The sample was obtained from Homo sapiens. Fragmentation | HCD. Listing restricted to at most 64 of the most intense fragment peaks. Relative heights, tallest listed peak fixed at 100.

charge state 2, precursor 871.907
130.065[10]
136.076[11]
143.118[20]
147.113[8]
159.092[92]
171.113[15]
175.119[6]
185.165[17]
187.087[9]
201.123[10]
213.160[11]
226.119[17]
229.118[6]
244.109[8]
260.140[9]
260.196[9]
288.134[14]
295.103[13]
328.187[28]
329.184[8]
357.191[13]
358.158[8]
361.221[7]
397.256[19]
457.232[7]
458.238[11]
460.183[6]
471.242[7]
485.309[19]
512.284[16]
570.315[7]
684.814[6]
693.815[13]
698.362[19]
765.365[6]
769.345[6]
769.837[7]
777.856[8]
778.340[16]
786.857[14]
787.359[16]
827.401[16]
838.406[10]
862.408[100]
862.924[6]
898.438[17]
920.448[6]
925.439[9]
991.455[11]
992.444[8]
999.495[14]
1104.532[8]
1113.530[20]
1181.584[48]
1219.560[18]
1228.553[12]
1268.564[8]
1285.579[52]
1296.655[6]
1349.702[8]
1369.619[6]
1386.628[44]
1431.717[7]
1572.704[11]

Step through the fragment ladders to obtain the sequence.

A neutral mass of 1741.799 Da follows from the precursor at m/z 871.907 with charge 2+.

Starting from water plus a proton (19.018), the y series reads from the C-terminus:
y1 147.113: +128.095 = K
y2 260.196: +113.083 = L/I
y3 397.256: +137.060 = H
y4 512.284: +115.028 = D
y5 698.362: +186.078 = W
y6 827.401: +129.039 = E
y7 898.438: +71.037 = A
y8 999.495: +101.057 = T
y9 1113.530: +114.035 = N
y10 1228.553: +115.023 = D
y11 1285.579: +57.026 = G
y12 1386.628: +101.049 = T
y13 1572.704: +186.076 = W
What remains between the final y ion and the whole peptide (MH+)? 170.10 = tentatively A + V, or G + L/I, order unknown

b series, N-terminal residue first, counted from a proton (1.007):
b2 171.113: +170.106 = tentatively A + V, or G + L/I, order unknown
b3 357.191: +186.078 = W
b4 458.238: +101.047 = T

Together the steps give (170.106 Da)WTGDNTAEWDHLK, with each open stretch written as its mass. L is written for L/I.

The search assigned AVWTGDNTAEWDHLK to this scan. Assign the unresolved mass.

The gap of 170.106 is AV, calculated 170.106.
Total: 1741.806 Da calculated, 1741.799 Da from the precursor.

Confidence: 99%
Assigned peaks:
- a2, 143.118
- y1, 147.113
- W immonium, 159.092
- b2, 171.113
- int. WT-CO, 260.140
- y2, 260.196
- int. WT, 288.134
- b3, 357.191
- y3, 397.256
- b4, 458.238
- int. WTGD, 460.183
- y4, 512.284
- y12-H2O^2, 684.814
- y12^2, 693.815
- y5, 698.362
- y13-H2O^2, 777.856
- y13-NH3^2, 778.340
- y13^2, 786.857
- y13^2 iso1, 787.359
- y6, 827.401
- y7, 898.438
- y8, 999.495
- y9, 1113.530
- y10, 1228.553
- y11-NH3, 1268.564
- y11, 1285.579
- y12, 1386.628
- y13, 1572.704